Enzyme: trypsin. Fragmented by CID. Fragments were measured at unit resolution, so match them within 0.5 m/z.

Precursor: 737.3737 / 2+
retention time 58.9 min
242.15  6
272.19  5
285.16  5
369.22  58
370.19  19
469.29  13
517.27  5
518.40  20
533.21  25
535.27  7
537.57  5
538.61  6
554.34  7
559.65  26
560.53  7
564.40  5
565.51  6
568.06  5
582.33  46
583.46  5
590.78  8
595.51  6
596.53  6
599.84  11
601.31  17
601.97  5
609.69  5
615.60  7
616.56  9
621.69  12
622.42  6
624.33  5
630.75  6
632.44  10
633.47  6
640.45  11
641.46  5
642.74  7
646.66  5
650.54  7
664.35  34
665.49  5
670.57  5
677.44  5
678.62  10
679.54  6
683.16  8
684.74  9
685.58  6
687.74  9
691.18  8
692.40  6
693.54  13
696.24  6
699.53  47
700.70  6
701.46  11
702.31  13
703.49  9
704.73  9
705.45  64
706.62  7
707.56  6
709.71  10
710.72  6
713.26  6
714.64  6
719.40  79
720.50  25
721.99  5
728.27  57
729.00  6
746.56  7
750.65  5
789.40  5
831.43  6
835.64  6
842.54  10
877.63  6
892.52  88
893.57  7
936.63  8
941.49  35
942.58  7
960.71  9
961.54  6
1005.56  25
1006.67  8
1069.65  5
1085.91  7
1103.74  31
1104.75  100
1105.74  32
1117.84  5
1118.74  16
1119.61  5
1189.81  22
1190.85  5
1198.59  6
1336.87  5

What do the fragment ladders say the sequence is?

Precursor m/z = 737.3737, charge = 2+, neutral mass = 1472.733 Da.

The y series is read from the C-terminus and starts from water plus a proton (19.018):
y 533.21: +514.19 = a gap (residues unknown)
y 632.44: +99.23 = V
y 892.52: +260.08 = a mass that would fit E + M, or F + L/I, or L/I + M(+15.99), or P + Y
y 1005.56: +113.04 = L/I
y 1118.74: +113.18 = L/I
y 1189.81: +71.07 = A
y 1336.87: +147.06 = a gap consistent with F, or M(+15.99)
The whole peptide (MH+) lies 136.87 above the last y ion, matching H

b series from the N-terminal end, starting value H+ (1.007):
b2 285.16: +284.15 = a mass that would fit F + H, or H + M(+15.99), or K/Q + R
b4 469.29: +184.13 = a mass that would fit A + L/I, or P + S
b5 582.33: +113.04 = L/I
b7 842.54: +260.21 = a mass that would fit E + M, or F + L/I, or L/I + M(+15.99), or P + Y
b8 941.49: +98.95 = V
b9 1069.65: +128.16 = K/Q
b10 1198.59: +128.94 = E
The last b ion falls 257.14 short of MH+ minus water, which corresponds to a mass that would fit A + W, or C(+57.02) + P, or E + K/Q, or R + T

Sequence with mass gaps: H(147.06 Da)ALL(260.21 Da)V(K/Q)E(257.14 Da). Leu and Ile weigh the same, so both are written L.

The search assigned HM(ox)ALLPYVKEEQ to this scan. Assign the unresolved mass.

M(ox) accounts for the 147.06 gap (calc. 147.035).
PY accounts for the 260.21 gap (calc. 260.116).
EQ accounts for the 257.14 gap (calc. 257.101).
The peptide's calculated mass is 1472.733 Da.

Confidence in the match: 0.98
Peak annotations: 533.21 [y4] | 632.44 [y5] | 892.52 [y7] | 1005.56 [y8] | 1118.74 [y9] | 1189.81 [y10] | 1336.87 [y11] | 285.16 [b2] | 469.29 [b4] | 582.33 [b5] | 842.54 [b7] | 941.49 [b8] | 1069.65 [b9] | 1198.59 [b10] | 599.84 [b10++] | 664.35 [b11++] | 564.40 [b5-H2O] | 554.34 [a5] | 728.27 [precursor-H2O++] | 583.46 [b5 isotope] | 633.47 [y5 isotope] | 893.57 [y7 isotope] | 942.58 [b8 isotope] | 1006.67 [y8 isotope] | 1119.61 [y9 isotope] | 1190.85 [y10 isotope]